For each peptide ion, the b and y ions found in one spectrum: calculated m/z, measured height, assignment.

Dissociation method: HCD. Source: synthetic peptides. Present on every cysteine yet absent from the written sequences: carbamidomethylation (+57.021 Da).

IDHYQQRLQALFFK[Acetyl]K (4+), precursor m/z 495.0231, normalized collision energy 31
147.113 4 y1
232.647 1 y3^2+
306.181 8 y4^2+
317.218 37 y2
366.177 11 b3
394.872 9 b9^3+
464.287 42 y3
471.233 13 b7^2+
527.775 21 b8^2+
529.241 3 b4
583.658 3 y13^3+
591.804 91 b9^2+
611.355 67 y4
622.000 4 y14^3+
627.323 100 b10^2+
657.299 3 b5
660.893 3 y10^2+
683.865 10 b11^2+
724.439 6 y5
724.922 1 y11^2+
757.399 1 b12^2+
806.454 3 y12^2+
1054.543 3 b8
1182.601 1 b9
1253.639 1 b10

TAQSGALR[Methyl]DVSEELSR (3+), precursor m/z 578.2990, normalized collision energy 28
173.092 18 b2
175.119 2 y1
262.151 1 y2
301.151 3 b3
375.235 3 y3
388.183 2 b4
504.278 4 y4
552.786 3 y9^2+
609.328 6 y10^2+
633.320 3 y5
644.846 5 y11^2+
673.357 32 y12^2+
716.873 100 y13^2+
720.352 9 y6
780.902 95 y14^2+
816.421 12 y15^2+
819.421 2 y7
934.448 1 y8

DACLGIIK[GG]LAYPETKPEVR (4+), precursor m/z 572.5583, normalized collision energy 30
175.119 5 y1
187.071 12 b2
274.187 15 y2
319.178 3 y8^3+
347.102 21 b3
365.216 6 y6^2+
460.186 3 b4
478.264 100 y8^2+
500.283 29 y4
515.619 21 y12^3+
517.208 15 b5
553.314 21 y13^3+
559.796 38 y9^2+
591.009 5 y14^3+
595.314 39 y10^2+
610.016 9 y15^3+
628.378 4 y5
630.292 14 b6
647.710 10 y16^3+
651.856 41 y11^2+
701.054 6 y17^3+
729.425 13 y6
743.376 9 b7
772.925 30 y12^2+
829.467 17 y13^2+
858.468 11 y7
914.520 16 y15^2+
955.521 33 y8
985.514 3 b8
1118.584 3 y9
1189.621 5 y10

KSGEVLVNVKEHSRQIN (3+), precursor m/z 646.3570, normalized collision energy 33
133.061 21 y1
216.134 12 b2
357.213 6 b7^2+
377.701 12 y6^2+
402.198 9 b4
501.267 9 b5
506.270 12 y8^2+
530.305 6 y4
555.804 6 y9^2+
592.338 15 b11^2+
612.826 12 y10^2+
614.351 12 b6
617.337 24 y5
660.867 9 b12^2+
662.360 18 y11^2+
713.419 12 b7
718.902 24 y12^2+
754.395 41 y6
768.436 21 y13^2+
782.434 15 b14^2+
827.462 18 b8
832.958 12 y14^2+
861.468 47 y15^2+
883.438 44 y7
904.984 100 y16^2+
926.531 15 b9
1011.533 29 y8
1110.601 6 y9
1224.644 18 y10